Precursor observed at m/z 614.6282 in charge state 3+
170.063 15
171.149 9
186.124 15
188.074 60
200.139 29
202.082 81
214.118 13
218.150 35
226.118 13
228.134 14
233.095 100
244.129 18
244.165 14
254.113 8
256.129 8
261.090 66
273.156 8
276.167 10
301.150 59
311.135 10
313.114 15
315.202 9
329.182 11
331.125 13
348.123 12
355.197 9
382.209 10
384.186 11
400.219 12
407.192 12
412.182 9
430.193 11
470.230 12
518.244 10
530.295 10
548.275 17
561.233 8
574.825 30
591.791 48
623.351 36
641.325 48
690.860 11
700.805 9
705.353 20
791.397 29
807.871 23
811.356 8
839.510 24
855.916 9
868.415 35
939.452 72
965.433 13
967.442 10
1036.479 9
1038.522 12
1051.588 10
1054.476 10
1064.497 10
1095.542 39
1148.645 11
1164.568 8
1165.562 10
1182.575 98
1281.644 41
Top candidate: NITLSYDGRNSDTETR (90%)
Chemical formula: C74H120N24O31
Calculated mass: 1840.8551 Da
Mass error: +4.1 ppm
Intensity explained: 7%
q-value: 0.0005
From protein: Uncharacterized protein (SPO0915, Q5LUY7)
Location: 108-123
Species: Ruegeria pomeroyi
Peaks accounted for: 200.139: a2, 228.134: b2, 276.167: y2, 329.182: b3, 518.244: y9²⁺, 700.805: y12²⁺, 807.871: y14²⁺

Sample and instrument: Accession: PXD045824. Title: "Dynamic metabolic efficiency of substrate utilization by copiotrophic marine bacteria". Species in the dataset: Alteromonas macleodii and Ruegeria pomeroyi DSS-3. The proteins underwent trypsin digestion. Source instrument: Orbitrap Fusion.